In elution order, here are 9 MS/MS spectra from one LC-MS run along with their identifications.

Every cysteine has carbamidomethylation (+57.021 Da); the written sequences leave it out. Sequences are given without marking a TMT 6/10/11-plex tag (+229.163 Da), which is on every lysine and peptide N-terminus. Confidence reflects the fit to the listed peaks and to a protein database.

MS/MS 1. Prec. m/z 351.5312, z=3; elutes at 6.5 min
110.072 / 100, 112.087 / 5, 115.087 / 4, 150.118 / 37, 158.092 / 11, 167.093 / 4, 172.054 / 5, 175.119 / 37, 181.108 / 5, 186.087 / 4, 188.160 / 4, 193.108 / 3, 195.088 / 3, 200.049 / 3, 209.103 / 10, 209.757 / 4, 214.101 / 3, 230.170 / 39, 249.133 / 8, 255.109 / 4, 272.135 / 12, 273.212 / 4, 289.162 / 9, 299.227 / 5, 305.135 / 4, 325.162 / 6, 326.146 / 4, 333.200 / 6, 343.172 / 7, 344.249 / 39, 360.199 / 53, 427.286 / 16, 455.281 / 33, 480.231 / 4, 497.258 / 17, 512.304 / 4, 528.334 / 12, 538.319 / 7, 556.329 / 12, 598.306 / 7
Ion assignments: 175.119 = y1 +R; 289.162 = y2 +N; 360.199 = y3 +A; 497.258 = y4 +H; 249.133 = y4(2+); 598.306 = y5 +T; 455.281 = b2 +PQ; 556.329 = b3 +T; 158.092 = y1-NH3; 272.135 = y2-NH3; 343.172 = y3-NH3; 480.231 = y4-NH3; 538.319 = b3-H2O; 299.227 = a1; 427.286 = a2; 528.334 = a3; 181.108 = int HA-CO; 186.087 = int AN; 209.103 = int HA; 110.072 = H immonium; 112.087 = R-NH3 immonium; 230.170 = tag ion
Assignment: PQTHANR
Reliability: confident, 99%
Explained intensity: 74%
Backbone bonds with an ion: 5 of 6

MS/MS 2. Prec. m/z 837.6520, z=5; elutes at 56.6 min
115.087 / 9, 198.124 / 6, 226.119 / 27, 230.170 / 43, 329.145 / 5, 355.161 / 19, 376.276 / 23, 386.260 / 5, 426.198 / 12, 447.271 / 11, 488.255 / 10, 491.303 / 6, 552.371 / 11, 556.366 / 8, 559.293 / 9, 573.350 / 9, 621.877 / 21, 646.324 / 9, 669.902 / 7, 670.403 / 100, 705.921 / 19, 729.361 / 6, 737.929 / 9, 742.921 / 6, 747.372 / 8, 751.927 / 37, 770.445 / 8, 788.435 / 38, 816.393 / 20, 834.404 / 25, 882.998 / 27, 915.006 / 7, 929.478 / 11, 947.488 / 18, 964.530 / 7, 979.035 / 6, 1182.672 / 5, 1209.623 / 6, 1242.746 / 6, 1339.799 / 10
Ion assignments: 376.276 = y1 +K; 491.303 = y2 +D; 788.435 = y5 +PAE; 573.350 = y6(2+) +K; 1242.746 = y7 +P; 621.877 = y7(2+); 1339.799 = y8 +P; 670.403 = y8(2+); 447.271 = y8(3+); 705.921 = y9(2+) +A; 770.445 = y10(2+) +E; 882.998 = y12(2+) +PQ; 488.255 = b2 +EE; 559.293 = b3 +A; 646.324 = b4 +S; 747.372 = b5 +T; 834.404 = b6 +S; 947.488 = b7 +L; 751.927 = b10(2+) +PTK; 915.006 = b13(2+) +PTQ; 979.035 = b15(2+) +GA; 1209.623 = b20(2+); 729.361 = b5-H2O; 816.393 = b6-H2O; 929.478 = b7-H2O; 742.921 = b10-H2O(2+); 198.124 = int PQ-CO; 226.119 = int PQ; 329.145 = int QEA; 355.161 = int EPQ; 426.198 = int PQEA; 552.371 = int PPK; 556.366 = int PTK; 230.170 = tag ion
Assignment: EEASTSLPTKPTQGASSASEPQEAPPKPAEDK via the M+2 peak
Reliability: confident, 99%
Explained intensity: 93%
Backbone bonds with an ion: 18 of 31

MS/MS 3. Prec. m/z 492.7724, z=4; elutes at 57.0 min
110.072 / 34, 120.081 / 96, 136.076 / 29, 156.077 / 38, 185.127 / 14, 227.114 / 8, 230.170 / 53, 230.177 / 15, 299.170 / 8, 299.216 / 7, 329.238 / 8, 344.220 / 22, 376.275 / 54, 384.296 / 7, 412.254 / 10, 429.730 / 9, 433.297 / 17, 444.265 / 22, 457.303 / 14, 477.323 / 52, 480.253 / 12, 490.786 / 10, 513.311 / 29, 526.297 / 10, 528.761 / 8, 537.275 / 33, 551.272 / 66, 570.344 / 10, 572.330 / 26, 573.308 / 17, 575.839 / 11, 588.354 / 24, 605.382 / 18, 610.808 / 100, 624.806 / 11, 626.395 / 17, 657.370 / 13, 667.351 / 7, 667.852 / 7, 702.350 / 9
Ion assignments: 376.275 = y1 +K; 477.323 = y2 +T; 605.382 = y3 +Q; 329.238 = b1 +V; 444.265 = b2 +D; 573.308 = b3 +E; 702.350 = b4 +E; 429.730 = b5(2+) +R; 551.272 = b7(2+) +EN; 624.806 = b8(2+) +F; 588.354 = y3-NH3; 120.081 = F immonium; 230.170 = tag ion
Assignment: VDEERENFLQTK via the M+2 peak
Reliability: confident, 99%
Explained intensity: 46%
Backbone bonds with an ion: 10 of 11

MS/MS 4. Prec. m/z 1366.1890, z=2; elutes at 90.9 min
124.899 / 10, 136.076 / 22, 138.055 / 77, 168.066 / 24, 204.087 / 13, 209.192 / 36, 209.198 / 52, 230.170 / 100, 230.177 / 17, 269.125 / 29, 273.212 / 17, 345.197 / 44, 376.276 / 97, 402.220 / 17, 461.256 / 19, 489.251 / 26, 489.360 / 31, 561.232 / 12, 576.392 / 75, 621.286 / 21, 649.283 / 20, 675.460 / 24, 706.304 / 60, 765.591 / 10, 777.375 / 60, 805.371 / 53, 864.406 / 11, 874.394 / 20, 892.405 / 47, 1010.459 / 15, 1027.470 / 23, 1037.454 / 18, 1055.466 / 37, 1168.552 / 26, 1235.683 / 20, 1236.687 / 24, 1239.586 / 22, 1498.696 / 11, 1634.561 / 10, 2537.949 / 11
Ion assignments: 376.276 = y1 +K; 489.360 = y2 +I; 576.392 = y3 +S; 675.460 = y4 +V; 1235.683 = y9; 345.197 = b1 +N[+0.9840]; 402.220 = b2 +G; 489.251 = b3 +S; 649.283 = b4 +C; 706.304 = b5 +G; 805.371 = b6 +V; 892.405 = b7 +S; 1055.466 = b8 +Y; 1168.552 = b9 +I; 1239.586 = b10 +A; 874.394 = b7-H2O; 1037.454 = b8-H2O; 461.256 = a3; 621.286 = a4; 777.375 = a6; 864.406 = a7; 1027.470 = a8; 269.125 = int PGN; 561.232 = int PGNYE; 136.076 = Y immonium; 230.170 = tag ion; 1236.687 = y9 M+1
Assignment: N[+0.9840]GSCGVSYIAQEPGNYEVSIK
Reliability: confident, 99%
Explained intensity: 76%
Backbone bonds with an ion: 15 of 20

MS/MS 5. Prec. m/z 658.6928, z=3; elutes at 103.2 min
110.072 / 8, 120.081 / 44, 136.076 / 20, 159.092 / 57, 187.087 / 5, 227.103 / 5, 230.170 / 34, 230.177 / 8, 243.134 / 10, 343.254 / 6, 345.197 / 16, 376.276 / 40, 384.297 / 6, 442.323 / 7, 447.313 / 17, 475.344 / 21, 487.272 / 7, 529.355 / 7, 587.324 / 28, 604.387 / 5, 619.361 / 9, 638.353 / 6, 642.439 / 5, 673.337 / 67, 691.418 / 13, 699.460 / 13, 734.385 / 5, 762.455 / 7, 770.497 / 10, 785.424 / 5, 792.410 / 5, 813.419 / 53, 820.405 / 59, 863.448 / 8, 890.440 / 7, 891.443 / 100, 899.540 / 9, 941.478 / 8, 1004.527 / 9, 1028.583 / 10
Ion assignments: 376.276 = y1 +K; 475.344 = y2 +V; 604.387 = y3 +E; 691.418 = y4 +S; 762.455 = y5 +A; 345.197 = b1 +N[+0.9840]; 587.324 = b3 +LE; 813.419 = b5 +PE; 785.424 = a5; 159.092 = W immonium; 230.170 = tag ion
Assignment: N[+0.9840]LEPEWAAAASEVK
Reliability: confident, 99%
Explained intensity: 37%
Backbone bonds with an ion: 8 of 13

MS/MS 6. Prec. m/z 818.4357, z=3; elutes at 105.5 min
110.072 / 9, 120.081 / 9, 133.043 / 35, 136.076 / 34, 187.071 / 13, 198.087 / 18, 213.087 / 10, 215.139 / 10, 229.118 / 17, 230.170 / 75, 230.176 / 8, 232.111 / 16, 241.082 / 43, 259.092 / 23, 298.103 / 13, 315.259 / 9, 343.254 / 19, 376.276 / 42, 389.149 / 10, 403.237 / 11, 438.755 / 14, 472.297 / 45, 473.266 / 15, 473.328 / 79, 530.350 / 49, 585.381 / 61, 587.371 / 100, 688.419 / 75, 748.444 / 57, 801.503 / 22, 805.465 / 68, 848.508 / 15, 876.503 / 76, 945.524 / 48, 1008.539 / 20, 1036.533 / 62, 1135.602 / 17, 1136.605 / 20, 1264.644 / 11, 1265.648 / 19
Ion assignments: 376.276 = y1 +K; 473.328 = y2 +P; 530.350 = y3 +G; 587.371 = y4 +G; 688.419 = y5 +T; 801.503 = y6 +L; 343.254 = b1 +L; 472.297 = b2 +E; 585.381 = b3 +L; 748.444 = b4 +Y; 805.465 = b5 +G; 876.503 = b6 +A; 1036.533 = b7 +C; 1135.602 = b8 +V; 1264.644 = b9 +E; 315.259 = a1; 848.508 = a6; 1008.539 = a7; 187.071 = int EG; 215.139 = int LT; 229.118 = int VE; 241.082 = int EE-H2O; 259.092 = int EE; 389.149 = int CVE; 133.043 = C(cam) immonium; 136.076 = Y immonium; 230.170 = tag ion; 1136.605 = b8 M+1; 1265.648 = b9 M+1
Assignment: LELYGACVEEEGALTGGPK via the M+2 peak
Reliability: confident, 99%
Explained intensity: 87%
Backbone bonds with an ion: 15 of 18

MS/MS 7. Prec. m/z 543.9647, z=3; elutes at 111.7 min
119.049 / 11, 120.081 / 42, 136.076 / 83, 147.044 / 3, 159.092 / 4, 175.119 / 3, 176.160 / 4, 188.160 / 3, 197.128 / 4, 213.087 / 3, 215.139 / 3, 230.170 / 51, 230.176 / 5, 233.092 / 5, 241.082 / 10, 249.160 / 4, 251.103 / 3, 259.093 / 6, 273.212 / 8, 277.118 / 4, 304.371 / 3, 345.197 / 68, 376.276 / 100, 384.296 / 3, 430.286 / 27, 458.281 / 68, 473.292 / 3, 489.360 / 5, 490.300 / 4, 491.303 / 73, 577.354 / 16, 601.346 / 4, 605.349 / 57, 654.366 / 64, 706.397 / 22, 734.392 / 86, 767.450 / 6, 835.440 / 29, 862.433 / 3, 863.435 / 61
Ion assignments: 376.276 = y1 +K; 491.303 = y2 +D; 654.366 = y3 +Y; 767.450 = y4 +I; 345.197 = b1 +D; 458.281 = b2 +I; 605.349 = b3 +F; 734.392 = b4 +Q[+0.9840]; 863.435 = b5 +E; 473.292 = y2-H2O; 430.286 = a2; 577.354 = a3; 706.397 = a4; 835.440 = a5; 241.082 = int Q[+0.9840]E-H2O; 259.093 = int Q[+0.9840]E; 277.118 = int FQ[+0.9840]; 120.081 = F immonium; 136.076 = Y immonium; 230.170 = tag ion
Assignment: DIFQ[+0.9840]EIYDK
Reliability: confident, 99%
Explained intensity: 91%
Backbone bonds with an ion: 8 of 8

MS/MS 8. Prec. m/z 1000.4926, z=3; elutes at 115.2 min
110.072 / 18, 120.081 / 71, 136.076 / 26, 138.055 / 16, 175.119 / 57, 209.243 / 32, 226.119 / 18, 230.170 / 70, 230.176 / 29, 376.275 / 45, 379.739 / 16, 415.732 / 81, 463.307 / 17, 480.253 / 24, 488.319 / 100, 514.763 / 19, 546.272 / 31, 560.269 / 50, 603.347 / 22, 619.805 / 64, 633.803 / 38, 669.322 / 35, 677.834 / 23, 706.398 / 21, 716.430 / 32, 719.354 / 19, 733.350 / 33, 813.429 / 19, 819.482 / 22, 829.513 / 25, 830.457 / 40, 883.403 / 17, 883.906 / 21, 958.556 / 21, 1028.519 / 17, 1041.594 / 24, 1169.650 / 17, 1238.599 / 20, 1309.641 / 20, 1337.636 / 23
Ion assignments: 175.119 = y1 +R; 488.319 = y4 +SLI; 603.347 = y5 +D; 716.430 = y6 +L; 829.513 = y7 +I; 958.556 = y8 +E; 830.457 = b5; 415.732 = b5(2+); 480.253 = b6(2+) +E; 560.269 = b7(2+) +C; 633.803 = b8(2+) +F; 1337.636 = b9 +A; 669.322 = b9(2+); 733.350 = b10(2+) +Q; 883.403 = b13(2+) +AND; 1041.594 = y9-CH4SO; 1169.650 = y10-CH4SO; 813.429 = b5-NH3; 1309.641 = a9; 120.081 = F immonium; 230.170 = tag ion; 883.906 = b13(2+) M+1
Assignment: SRELDECFAQANDQM[+15.9949]EILDSLIR via the M+1 peak
Reliability: confident, 98%
Explained intensity: 65%
Backbone bonds with an ion: 13 of 22

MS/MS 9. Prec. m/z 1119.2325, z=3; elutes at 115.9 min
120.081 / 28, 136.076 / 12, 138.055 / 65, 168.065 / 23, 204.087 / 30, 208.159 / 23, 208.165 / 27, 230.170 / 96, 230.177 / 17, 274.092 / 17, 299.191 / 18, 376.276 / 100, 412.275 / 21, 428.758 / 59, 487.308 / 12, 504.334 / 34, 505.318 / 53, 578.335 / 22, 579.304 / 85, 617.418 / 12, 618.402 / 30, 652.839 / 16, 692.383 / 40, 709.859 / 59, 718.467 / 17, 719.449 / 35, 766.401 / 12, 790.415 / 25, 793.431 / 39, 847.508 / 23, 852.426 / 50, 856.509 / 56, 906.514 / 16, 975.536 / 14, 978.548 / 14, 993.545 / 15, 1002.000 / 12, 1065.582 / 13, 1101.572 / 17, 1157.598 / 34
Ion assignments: 376.276 = y1 +K; 505.318 = y2 +Q[+0.9840]; 618.402 = y3 +I; 719.449 = y4 +T; 847.508 = y5 +Q; 978.548 = y6 +M; 1065.582 = y7 +S; 856.509 = b5; 428.758 = b5(2+); 1157.598 = b8 +GED; 579.304 = b8(2+); 652.839 = b9(2+) +F; 709.859 = b10(2+) +N; 766.401 = b11(2+) +L; 852.426 = b13(2+) +GD; 1002.000 = b16(2+) +ALD; 487.308 = y2-H2O; 120.081 = F immonium; 230.170 = tag ion
Assignment: RLLEDGEDFNLGDALDSSNSMQTIQ[+0.9840]K
Reliability: fairly confident, 85%
Runners-up: RLLEDGEDFNLGDALDSSNSMQ[+0.9840]TIQK (doubtful, 15%)
Localization is not certain.
Explained intensity: 61%
Backbone bonds with an ion: 14 of 25

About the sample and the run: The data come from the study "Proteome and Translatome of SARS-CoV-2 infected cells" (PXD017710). Taxonomy: Homo sapiens. Human cells were infected with SARS-CoV-2 and their proteome and translatome were profiled at 2, 6, 10 and 24 hours after infection. Samples were multiplexed with TMT labelling, with a bridge channel of control sample, and the pooled multiplex was fractionated by high-pH reversed-phase chromatography. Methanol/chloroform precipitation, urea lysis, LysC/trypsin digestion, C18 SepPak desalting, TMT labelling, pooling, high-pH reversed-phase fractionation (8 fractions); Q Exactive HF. Recorded for this sample: run type: fraction series; material: cells; fraction: 3. Digestion enzyme: trypsin. Spectra were recorded on Q Exactive HF using HCD fragmentation.